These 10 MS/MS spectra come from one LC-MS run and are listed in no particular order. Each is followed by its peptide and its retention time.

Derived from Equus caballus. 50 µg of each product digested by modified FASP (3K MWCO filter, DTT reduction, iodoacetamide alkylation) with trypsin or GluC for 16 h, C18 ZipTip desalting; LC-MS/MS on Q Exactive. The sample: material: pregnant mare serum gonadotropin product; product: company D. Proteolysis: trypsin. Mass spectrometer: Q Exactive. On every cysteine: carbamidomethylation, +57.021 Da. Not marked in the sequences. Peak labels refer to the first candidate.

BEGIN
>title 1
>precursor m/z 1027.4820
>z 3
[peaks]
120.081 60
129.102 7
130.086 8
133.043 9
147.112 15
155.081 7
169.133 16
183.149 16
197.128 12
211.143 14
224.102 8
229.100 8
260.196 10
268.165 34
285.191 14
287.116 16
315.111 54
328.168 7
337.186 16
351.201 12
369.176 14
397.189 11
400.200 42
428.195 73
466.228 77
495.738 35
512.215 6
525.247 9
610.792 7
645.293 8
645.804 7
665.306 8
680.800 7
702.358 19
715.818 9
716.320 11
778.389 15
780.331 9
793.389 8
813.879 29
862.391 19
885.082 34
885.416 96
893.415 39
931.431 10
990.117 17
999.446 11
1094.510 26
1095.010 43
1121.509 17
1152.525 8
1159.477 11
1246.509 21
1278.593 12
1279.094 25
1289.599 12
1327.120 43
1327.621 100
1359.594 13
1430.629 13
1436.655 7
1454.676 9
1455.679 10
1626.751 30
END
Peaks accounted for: 120.08 = imm. F, 129.10 = y1-H2O, 130.09 = y1-NH3, 133.04 = imm. C(cam), 147.11 = y1, 155.08 = internal PG, 169.13 = internal PV-CO, 183.15 = a2, 197.13 = internal PV, 211.14 = b2, 229.10 = internal PM, 260.20 = y2, 268.17 = b3, 315.11 = internal PGC, 328.17 = internal PMV, 351.20 = internal PPGV, 369.18 = internal PGVD, 400.20 = a4, 428.20 = b4, 466.23 = internal PPGVD, 525.25 = b5, 702.36 = y6, 715.82 = y12++, 716.32 = y12++ iso1, 778.39 = b8, 813.88 = y14++, 862.39 = y7, 893.42 = b9, 999.45 = y8, 1094.51 = y19++, 1095.01 = y19++ iso1, 1121.51 = b11, 1159.48 = y9, 1246.51 = y10, 1278.59 = y23++, 1279.09 = y23++ iso1, 1289.60 = b13-H2O, 1327.12 = y24++, 1327.62 = y24++ iso1, 1359.59 = y11, 1430.63 = y12, 1436.66 = b14-H2O, 1454.68 = b14, 1455.68 = b14 iso1, 1626.75 = y14
Ranking:
1. LPGCPPGVDPMVSFPVALSCHCGPCQIK	very likely
2. PLGCPPGVDPMVSFPVALSCHCGPCQIK	long shot
Two adjacent residues could be the other way round.
RT (min): 95.2

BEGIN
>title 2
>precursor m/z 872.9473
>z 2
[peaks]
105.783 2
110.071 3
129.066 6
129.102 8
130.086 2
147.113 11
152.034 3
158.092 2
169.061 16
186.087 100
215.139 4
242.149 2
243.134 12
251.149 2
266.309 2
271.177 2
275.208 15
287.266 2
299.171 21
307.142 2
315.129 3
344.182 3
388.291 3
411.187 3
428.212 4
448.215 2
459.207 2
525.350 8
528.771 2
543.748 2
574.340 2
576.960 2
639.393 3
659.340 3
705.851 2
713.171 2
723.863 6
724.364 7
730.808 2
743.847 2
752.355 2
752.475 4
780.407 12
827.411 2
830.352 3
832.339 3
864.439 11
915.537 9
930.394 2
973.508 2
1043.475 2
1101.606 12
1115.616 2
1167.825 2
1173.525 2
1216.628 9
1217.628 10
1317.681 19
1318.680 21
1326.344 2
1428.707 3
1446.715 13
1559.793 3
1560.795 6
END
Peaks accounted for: 110.07 = imm. H, 129.10 = y1-H2O, 130.09 = y1-NH3, 147.11 = y1, 158.09 = a2, 169.06 = b2-NH3, 186.09 = b2, 215.14 = internal IE-CO, 242.15 = internal QI, 243.13 = internal IE, 251.15 = internal HI, 271.18 = a3, 275.21 = y2, 299.17 = b3, 344.18 = internal IET, 388.29 = y3, 411.19 = b4-NH3, 428.21 = b4, 459.21 = internal IETD, 525.35 = y4, 639.39 = y5, 659.34 = y11++, 723.86 = y12++, 724.36 = y12++ iso1, 752.48 = y6, 780.41 = y13++, 830.35 = b8, 864.44 = precursor-NH3++, 915.54 = y7, 1101.61 = y9, 1216.63 = y10, 1217.63 = y10 iso1, 1317.68 = y11, 1318.68 = y11 iso1, 1428.71 = y12-H2O, 1446.72 = y12, 1559.79 = y13
Ranking:
1. GQIETDGEYLNHIKK	near certain
RT (min): 53.8

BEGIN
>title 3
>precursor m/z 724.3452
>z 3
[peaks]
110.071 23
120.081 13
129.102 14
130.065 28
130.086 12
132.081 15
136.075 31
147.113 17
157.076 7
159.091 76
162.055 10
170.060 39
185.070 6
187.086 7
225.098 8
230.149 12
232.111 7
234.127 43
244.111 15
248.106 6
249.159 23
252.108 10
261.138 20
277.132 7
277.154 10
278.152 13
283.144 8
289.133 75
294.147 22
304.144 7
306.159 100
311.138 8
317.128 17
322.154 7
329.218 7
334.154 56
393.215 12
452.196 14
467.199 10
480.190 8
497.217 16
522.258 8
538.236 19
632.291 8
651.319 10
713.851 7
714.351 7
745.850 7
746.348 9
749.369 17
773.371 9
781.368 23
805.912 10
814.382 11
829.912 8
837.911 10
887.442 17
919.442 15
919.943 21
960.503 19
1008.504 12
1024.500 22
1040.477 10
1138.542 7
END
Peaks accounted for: 110.07 = imm. H, 120.08 = imm. F, 129.10 = y1-H2O, 130.09 = y1-NH3, 136.08 = imm. Y, 147.11 = y1, 159.09 = imm. W, 225.10 = internal SH, 230.15 = y2-CH4SO, 249.16 = internal YI-CO, 252.11 = internal HN, 277.15 = internal YI, 283.14 = internal FY-CO, 294.15 = y2, 306.16 = a2, 311.14 = internal FY, 329.22 = y3-CH4SO, 334.15 = b2, 393.22 = y3, 497.22 = b3, 522.26 = y4, 632.29 = internal PEYLE, 713.85 = y13-CH4SO++, 714.35 = y13-CH4SO++ iso1, 745.85 = y13++, 746.35 = y13++ iso1, 749.37 = y14-CH4SO++, 781.37 = y14++, 805.91 = y15-CH4SO++, 837.91 = y15++, 887.44 = y16-CH4SO++, 919.44 = y16++, 919.94 = y16++ iso1, 960.50 = y8-CH4SO, 1024.50 = y8, 1138.54 = y9
Ranking:
1. WFYIAGASHNPEYLEVM(ox)K	near certain
RT (min): 90.3

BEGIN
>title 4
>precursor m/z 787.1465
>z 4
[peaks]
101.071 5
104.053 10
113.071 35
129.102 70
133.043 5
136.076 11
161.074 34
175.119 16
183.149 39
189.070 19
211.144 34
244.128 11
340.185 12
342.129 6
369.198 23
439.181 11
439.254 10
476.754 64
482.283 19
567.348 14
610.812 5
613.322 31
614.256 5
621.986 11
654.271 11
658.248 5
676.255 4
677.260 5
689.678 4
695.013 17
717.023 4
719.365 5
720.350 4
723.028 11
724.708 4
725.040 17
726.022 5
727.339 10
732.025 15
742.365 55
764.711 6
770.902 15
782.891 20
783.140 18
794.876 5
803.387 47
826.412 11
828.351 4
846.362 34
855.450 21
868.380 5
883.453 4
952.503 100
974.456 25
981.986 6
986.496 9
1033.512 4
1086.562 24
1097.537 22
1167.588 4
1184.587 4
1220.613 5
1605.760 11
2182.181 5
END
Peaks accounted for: 101.07 = imm. Q, 104.05 = imm. M, 161.07 = a2, 175.12 = y1, 183.15 = internal PI-CO, 189.07 = b2, 211.14 = internal PI, 244.13 = internal DK, 340.19 = internal PLE, 342.13 = internal PED, 369.20 = y3, 439.18 = internal PPED, 439.25 = internal PIID, 476.75 = y8++, 482.28 = y4, 567.35 = internal PIIDK, 613.32 = y5, 621.99 = b17+++, 654.27 = internal PPEDSQ, 658.25 = b6-H2O, 676.26 = b6, 724.71 = y19+++, 732.03 = b20+++, 742.37 = y6, 770.90 = b14++, 782.89 = precursor-NH3++++, 783.14 = precursor-NH3++++ iso1, 794.88 = y14-NH3++, 803.39 = y14++, 828.35 = b8-H2O, 846.36 = b8, 855.45 = y7, 952.50 = y8, 974.46 = b9, 986.50 = y26+++, 1033.51 = b19++, 1086.56 = y19++, 1097.54 = b20++, 1167.59 = y10, 1184.59 = b11, 1605.76 = y14
Ranking:
1. GMEDKDGLKPIIDKPPEDSQPLEMLGHR	near certain
RT (min): 81.2

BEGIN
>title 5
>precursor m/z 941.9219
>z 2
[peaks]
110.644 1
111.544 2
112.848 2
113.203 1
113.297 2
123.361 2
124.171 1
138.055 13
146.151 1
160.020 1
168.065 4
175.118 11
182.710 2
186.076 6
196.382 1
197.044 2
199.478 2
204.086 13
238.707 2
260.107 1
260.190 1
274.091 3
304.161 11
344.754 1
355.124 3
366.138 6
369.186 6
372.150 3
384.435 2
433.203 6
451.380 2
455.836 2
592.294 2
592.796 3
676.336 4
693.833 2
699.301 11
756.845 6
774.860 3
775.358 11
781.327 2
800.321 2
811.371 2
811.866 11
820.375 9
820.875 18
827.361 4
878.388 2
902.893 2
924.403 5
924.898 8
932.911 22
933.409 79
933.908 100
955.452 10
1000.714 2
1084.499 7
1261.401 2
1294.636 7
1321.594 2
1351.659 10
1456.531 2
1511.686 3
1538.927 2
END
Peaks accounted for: 175.12 = y1, 304.16 = y2, 355.12 = b3-NH3, 372.15 = b3, 433.20 = y3, 676.34 = y11++, 699.30 = y5, 781.33 = b7-H2O, 811.37 = y13-H2O++, 811.87 = y13-NH3++, 820.38 = y13++, 820.88 = y13++ iso1, 827.36 = y6, 932.91 = precursor-H2O++, 933.41 = precursor-NH3++, 933.91 = precursor-NH3++ iso1, 955.45 = y7, 1084.50 = y8, 1294.64 = y10, 1321.59 = b11, 1351.66 = y11, 1511.69 = y12
Ranking:
1. QDQCGPLEKQHEEER	near certain
RT (min): 28.6

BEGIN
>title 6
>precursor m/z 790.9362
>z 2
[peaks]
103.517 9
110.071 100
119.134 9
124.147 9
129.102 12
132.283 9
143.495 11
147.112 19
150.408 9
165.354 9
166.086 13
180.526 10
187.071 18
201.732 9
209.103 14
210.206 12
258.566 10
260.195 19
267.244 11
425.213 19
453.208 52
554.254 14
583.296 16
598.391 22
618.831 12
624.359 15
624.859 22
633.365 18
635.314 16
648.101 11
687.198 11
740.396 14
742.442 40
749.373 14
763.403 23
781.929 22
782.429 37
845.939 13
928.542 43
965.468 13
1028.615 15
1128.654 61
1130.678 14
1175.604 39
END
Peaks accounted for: 110.07 = imm. H, 129.10 = y1-H2O, 147.11 = y1, 260.20 = y2, 425.21 = a4, 453.21 = b4, 554.25 = b5, 598.39 = y5, 624.36 = y12-H2O++, 624.86 = y12-H2O++ iso1, 633.37 = y12++, 635.31 = b6-H2O, 742.44 = y7, 781.93 = precursor-H2O++, 782.43 = precursor-H2O++ iso1, 928.54 = y9, 965.47 = b10-H2O, 1128.65 = y11, 1175.60 = b12-H2O
Ranking:
1. DSLHTVSVGSPLQLK	near certain
RT (min): 76.3

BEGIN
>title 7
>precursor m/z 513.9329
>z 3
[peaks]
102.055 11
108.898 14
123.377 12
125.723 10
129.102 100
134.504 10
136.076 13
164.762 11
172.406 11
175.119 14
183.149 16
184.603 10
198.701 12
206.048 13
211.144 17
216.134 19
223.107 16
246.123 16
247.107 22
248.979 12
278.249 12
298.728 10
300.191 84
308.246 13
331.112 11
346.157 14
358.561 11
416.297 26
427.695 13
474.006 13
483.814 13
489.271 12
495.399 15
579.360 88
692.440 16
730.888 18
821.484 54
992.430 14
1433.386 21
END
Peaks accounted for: 102.06 = imm. E, 136.08 = imm. Y, 175.12 = y1, 216.13 = b2, 416.30 = y3, 579.36 = y4, 692.44 = y5, 821.48 = y6
Ranking:
1. SKEDCVEIYIKR	near certain
RT (min): 52.5

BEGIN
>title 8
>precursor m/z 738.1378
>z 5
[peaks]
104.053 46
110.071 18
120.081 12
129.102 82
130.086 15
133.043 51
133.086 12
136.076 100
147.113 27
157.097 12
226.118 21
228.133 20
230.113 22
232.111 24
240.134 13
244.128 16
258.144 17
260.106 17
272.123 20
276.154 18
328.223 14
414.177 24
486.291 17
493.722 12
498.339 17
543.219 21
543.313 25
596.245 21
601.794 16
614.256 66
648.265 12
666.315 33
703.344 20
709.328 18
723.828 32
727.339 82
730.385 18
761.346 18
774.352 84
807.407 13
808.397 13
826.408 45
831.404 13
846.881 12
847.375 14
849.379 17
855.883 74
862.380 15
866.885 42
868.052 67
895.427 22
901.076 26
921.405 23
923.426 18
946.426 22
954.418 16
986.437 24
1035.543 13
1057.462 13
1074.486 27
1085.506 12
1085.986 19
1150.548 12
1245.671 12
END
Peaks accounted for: 104.05 = imm. M, 110.07 = imm. H, 120.08 = imm. F, 129.10 = y1-H2O, 130.09 = y1-NH3, 133.04 = imm. C(cam), 136.08 = imm. Y, 147.11 = y1, 157.10 = internal VG, 232.11 = internal VC-CO, 244.13 = internal DK, 258.14 = y2-H2O, 260.11 = internal VC, 276.15 = y2, 414.18 = b3, 486.29 = y4, 493.72 = b8++, 543.22 = b4, 543.31 = y5, 596.25 = b5-H2O, 601.79 = y10++, 614.26 = b5, 666.32 = y11++, 703.34 = y6, 709.33 = b6-H2O, 723.83 = y12++, 727.34 = b6, 774.35 = y13++, 808.40 = b7-H2O, 826.41 = b7, 831.40 = y7, 846.88 = y14-H2O++, 847.38 = y14-NH3++, 855.88 = y14++, 866.89 = b15++, 868.05 = y22+++, 901.08 = y23+++, 921.41 = y15++, 923.43 = b16++, 946.43 = y8, 954.42 = y24+++, 986.44 = b8, 1057.46 = y9-NH3, 1074.49 = y9, 1085.51 = b9, 1085.99 = y18++
Ranking:
1. EFHEAIVCVGMDKSEIMYTDEKQDQCGPLEK	near certain
RT (min): 97.7

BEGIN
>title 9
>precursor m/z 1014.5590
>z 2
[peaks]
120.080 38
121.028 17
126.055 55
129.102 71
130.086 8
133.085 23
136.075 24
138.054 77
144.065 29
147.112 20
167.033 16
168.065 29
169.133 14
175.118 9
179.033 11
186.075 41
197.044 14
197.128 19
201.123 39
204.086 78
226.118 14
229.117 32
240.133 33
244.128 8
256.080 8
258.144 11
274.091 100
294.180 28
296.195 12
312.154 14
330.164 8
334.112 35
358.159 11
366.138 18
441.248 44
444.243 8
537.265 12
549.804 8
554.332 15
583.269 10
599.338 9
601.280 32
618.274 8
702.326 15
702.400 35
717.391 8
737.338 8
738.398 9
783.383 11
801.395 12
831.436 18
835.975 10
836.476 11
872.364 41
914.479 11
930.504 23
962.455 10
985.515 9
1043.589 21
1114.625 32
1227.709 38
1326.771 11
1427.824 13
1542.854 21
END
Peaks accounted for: 120.08 = imm. F, 129.10 = y1-H2O, 130.09 = y1-NH3, 136.08 = imm. Y, 147.11 = y1, 201.12 = a2, 229.12 = b2, 294.18 = y2, 330.16 = a3, 358.16 = b3, 441.25 = y3, 444.24 = internal KDTV, 549.80 = b10++, 554.33 = y4, 583.27 = b5-H2O, 599.34 = b11++, 601.28 = b5, 702.33 = b6, 717.39 = y5, 783.38 = b7-H2O, 801.40 = b7, 831.44 = y6, 835.98 = y14++, 836.48 = y14++ iso1, 914.48 = b8, 930.50 = y7, 985.52 = b9, 1043.59 = y8, 1114.63 = y9, 1227.71 = y10, 1326.77 = y11, 1427.82 = y12, 1542.85 = y13
Ranking:
1. DLEKDTVLALVNYIFFK	near certain
RT (min): 98.4

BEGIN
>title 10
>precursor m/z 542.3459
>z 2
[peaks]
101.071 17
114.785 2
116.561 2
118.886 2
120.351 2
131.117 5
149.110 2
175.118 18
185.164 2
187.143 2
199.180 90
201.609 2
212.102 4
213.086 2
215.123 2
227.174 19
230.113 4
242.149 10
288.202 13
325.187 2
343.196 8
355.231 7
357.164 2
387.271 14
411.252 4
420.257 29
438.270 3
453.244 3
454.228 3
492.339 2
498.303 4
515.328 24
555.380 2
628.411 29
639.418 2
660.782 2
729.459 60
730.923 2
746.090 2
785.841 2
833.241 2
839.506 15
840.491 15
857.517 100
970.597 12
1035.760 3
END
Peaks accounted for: 101.07 = imm. Q, 175.12 = y1, 199.18 = a2, 212.10 = internal QT-H2O, 227.17 = b2, 230.11 = internal QT, 242.15 = internal IQ, 288.20 = y2, 325.19 = internal IQT-H2O, 343.20 = internal IQT, 355.23 = b3, 387.27 = y3, 420.26 = y7-H2O++, 438.27 = b4-H2O, 498.30 = y4-NH3, 515.33 = y4, 628.41 = y5, 729.46 = y6, 839.51 = y7-H2O, 840.49 = y7-NH3, 857.52 = y7, 970.60 = y8
Ranking:
1. IIQTLQVIR	near certain
RT (min): 73.5